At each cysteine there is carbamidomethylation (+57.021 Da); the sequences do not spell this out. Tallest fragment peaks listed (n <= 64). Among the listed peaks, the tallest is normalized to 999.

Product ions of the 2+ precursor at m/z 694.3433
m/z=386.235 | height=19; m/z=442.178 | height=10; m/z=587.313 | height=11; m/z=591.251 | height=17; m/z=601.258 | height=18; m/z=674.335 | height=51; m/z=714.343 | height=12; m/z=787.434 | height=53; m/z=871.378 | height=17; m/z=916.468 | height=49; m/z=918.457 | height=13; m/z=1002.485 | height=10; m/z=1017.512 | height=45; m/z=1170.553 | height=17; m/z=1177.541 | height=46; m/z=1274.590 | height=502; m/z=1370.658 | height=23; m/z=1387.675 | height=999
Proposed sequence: IPCTELSSNPAAK, 99%
Molecular formula: C58H98N16O21S | Calculated mass: 1386.6813 Da | Precursor error: -6.7 ppm | Protein match: Probable lysosomal cobalamin transporter (PDIGIT_LOCUS2141, A0A9W4U677) | Location: 476-488 | Termini: one end was not made by the enzyme | Order not fixed by the main ion series: S8-N9, P10-A11, A12-K13
Matched peaks: 386.235: y4, 587.313: y6, 601.258: b5, 674.335: y7, 714.343: b6, 787.434: y8, 916.468: y9, 1017.512: y10, 1170.553: b11, 1177.541: y11, 1274.590: y12, 1387.675: precursor

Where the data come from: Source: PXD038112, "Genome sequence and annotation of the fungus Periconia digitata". This one is from Periconia digitata. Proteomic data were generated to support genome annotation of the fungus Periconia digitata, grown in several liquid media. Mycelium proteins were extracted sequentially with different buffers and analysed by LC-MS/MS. Recorded for this sample: strain: Y3 (CNCM I-4278); material: mycelium. Protease: trypsin. The instrument used was timsTOF Pro.